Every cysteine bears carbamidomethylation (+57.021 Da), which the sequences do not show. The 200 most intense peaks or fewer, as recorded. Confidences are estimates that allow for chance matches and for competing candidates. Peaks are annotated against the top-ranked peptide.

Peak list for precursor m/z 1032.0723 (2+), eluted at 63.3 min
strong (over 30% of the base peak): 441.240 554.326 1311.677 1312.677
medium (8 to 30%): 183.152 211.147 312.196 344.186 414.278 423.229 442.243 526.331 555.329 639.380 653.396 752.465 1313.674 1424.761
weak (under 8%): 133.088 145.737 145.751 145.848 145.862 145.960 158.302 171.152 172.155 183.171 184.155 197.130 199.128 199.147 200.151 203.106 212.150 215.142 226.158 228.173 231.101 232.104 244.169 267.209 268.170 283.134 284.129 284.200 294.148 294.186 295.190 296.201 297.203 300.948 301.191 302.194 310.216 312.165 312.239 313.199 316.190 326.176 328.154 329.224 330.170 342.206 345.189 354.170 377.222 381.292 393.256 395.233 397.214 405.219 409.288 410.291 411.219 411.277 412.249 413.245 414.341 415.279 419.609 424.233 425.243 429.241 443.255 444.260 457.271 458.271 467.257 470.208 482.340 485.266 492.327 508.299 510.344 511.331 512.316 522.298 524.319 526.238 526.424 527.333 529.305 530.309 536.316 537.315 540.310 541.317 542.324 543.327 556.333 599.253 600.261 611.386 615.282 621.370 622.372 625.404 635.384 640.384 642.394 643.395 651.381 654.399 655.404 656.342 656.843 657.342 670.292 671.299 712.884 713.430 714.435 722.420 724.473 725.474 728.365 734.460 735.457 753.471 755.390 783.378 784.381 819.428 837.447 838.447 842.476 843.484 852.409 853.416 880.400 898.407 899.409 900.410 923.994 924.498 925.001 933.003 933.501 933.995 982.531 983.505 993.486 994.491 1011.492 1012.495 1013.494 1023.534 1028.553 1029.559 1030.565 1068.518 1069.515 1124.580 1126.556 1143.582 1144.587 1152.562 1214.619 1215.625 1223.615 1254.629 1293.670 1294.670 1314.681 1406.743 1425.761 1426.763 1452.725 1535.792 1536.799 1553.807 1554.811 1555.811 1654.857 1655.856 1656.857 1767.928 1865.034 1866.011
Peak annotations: 1311.677: y12 | 1312.677: y12 M+1 | 441.240: internal PITE | 554.326: internal PITEI | 183.152: internal PI-CO | 312.196: internal PIT | 211.147: internal PI | 1313.674: y12 M+2 | 442.243: internal PITE M+1 | 344.186: internal ITE | 414.278: y4 | 1424.761: y13 | 555.329: internal PITEI M+1 | 639.380: b6 | 752.465: b7 | 294.186: internal PIT-H2O | 933.501: y17^2+ M+1 | 1654.857: y15 | 231.101: internal TE | 301.191: y3 | 1425.761: y13 M+1 | 621.370: b6-H2O | 171.152: a2 | 1028.553: y9 | 1655.856: y15 M+1 | 296.201: b3 | 529.305: y5 | 199.147: b2 | 933.003: y17^2+ | 656.342: y12^2+ | 1553.807: y14 | 713.430: y7 | 413.245: internal ALDI | 1143.582: y10 | 656.843: y12^2+ M+1 | 1554.811: y14 M+1 | 1214.619: y11 | 1029.559: y9 M+1 | 753.471: b7 M+1 | 842.476: y8 | 640.384: b6 M+1 | 642.394: y6 | 397.214: internal IPAD | 924.498: y17-H2O^2+ M+1 | 313.199: internal PIT M+1 | 409.288: b4 | 670.292: internal PADWEA | 244.169: y2 | 724.473: a7 | 933.995: y17^2+ M+2 | 415.279: y4 M+1 | 712.884: y13^2+ | 1215.625: y11 M+1 | 1293.670: y12-H2O | 1656.857: y15 M+2 | 184.155: internal PI-CO M+1 | 345.189: internal ITE M+1 | 599.253: internal PADWE | 923.994: y17-H2O^2+ | 622.372: b6-H2O M+1 | 212.150: internal PI M+1 | 714.435: y7 M+1 | 215.142: internal IT | 326.176: internal ITE-H2O | 1144.587: y10 M+1 | 734.460: b7-H2O | 381.292: a4 | 651.381: internal PITEIP | 1426.763: y13 M+2 | 310.216: internal VPI | 530.309: y5 M+1 | 284.129: internal PAD | 197.130: internal VP | 492.327: b5-H2O | 268.170: internal IGP | 611.386: a6 | 1294.670: y12-H2O M+1 | 295.190: internal PIT-H2O M+1 | 843.484: y8 M+1 | 1535.792: y14-H2O | 725.474: a7 M+1 | 342.206: internal LDI | 1555.811: y14 M+2 | 297.203: b3 M+1 | 457.271: internal ITEI | 643.395: y6 M+1 | 671.299: internal PADWEA M+1 | 470.208: internal PADW | 925.001: y17-H2O^2+ M+2 | 1767.928: y16 | 657.342: y12^2+ M+2 | 1536.799: y14-H2O M+1 | 302.194: y3 M+1 | 556.333: internal PITEI M+2 | 735.457: b7-H2O M+1 | 232.104: internal TE M+1 | 1030.565: y9 M+2 | 203.106: internal TE-CO | 1406.743: y13-H2O | 1314.681: y12 M+3 | 410.291: b4 M+1 | 982.531: y18^2+ | 200.151: b2 M+1 | 172.155: a2 M+1 | 1126.556: y10-NH3 | 600.261: internal PADWE M+1 | 226.158: y2-H2O
Peptide: VVPITEIPADWEALDIGPK
Probability correct: 0.99
Modifications: none; Intensity explained: 80%; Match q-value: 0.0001; From protein: Phosphoglycerate kinase (pgk, A0A1D2KJJ8); Species: Brochothrix thermosphacta; Measured neutral mass: 2062.130 Da; Order taken from the database: P18-K19

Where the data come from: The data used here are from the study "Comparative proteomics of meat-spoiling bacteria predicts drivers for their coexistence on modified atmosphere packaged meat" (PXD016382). Recorded for this sample: material: bacterial cells; medium: meat simulation medium; time: exponential growth phase. The protease here was trypsin. Instrument used: Q Exactive HF-X. Fragmentation used: HCD.